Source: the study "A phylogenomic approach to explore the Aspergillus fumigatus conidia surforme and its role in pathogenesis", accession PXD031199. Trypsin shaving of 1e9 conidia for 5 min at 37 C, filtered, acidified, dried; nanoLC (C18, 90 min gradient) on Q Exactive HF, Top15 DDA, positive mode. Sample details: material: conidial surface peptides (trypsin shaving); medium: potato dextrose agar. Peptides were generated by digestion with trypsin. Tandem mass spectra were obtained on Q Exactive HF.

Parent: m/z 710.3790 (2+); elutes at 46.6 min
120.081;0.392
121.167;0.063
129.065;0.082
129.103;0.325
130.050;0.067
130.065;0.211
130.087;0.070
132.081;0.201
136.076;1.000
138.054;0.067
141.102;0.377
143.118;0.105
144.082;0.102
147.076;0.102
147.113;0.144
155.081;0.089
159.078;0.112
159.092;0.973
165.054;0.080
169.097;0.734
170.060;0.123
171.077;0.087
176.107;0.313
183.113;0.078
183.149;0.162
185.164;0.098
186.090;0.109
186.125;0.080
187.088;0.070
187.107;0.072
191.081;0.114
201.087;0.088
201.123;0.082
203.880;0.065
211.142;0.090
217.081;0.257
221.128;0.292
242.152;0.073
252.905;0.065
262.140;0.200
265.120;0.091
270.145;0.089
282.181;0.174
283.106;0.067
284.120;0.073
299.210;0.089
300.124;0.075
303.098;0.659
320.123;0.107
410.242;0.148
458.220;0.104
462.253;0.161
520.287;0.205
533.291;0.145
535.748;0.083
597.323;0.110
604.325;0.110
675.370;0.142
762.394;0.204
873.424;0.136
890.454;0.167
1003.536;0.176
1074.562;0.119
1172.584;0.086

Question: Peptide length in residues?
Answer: Length: 14 residues.

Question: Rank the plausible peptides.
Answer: FTPALQSAAASIDK (99%)

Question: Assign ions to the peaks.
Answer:
  147.113 y1
  262.140 y2
  462.253 y4
  533.291 y5
  604.325 y6
  675.370 y7
  762.394 y8
  890.454 y9
  1003.536 y10
  1074.562 y11
  129.103 y1-H2O
  130.087 y1-NH3
  873.424 y9-NH3
  221.128 a2
  270.145 int TPA
  282.181 int PAL
  120.081 immonium F

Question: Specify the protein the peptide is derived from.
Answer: Acyl-CoA-binding protein (IFM53868_03001, A0ABQ1AFQ1, Aspergillus udagawae), residues 20 to 33 (shared; other genes: 2).

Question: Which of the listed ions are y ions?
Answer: y1, y2, y4, y5, y6, y7, y8, y9, y10 and y11.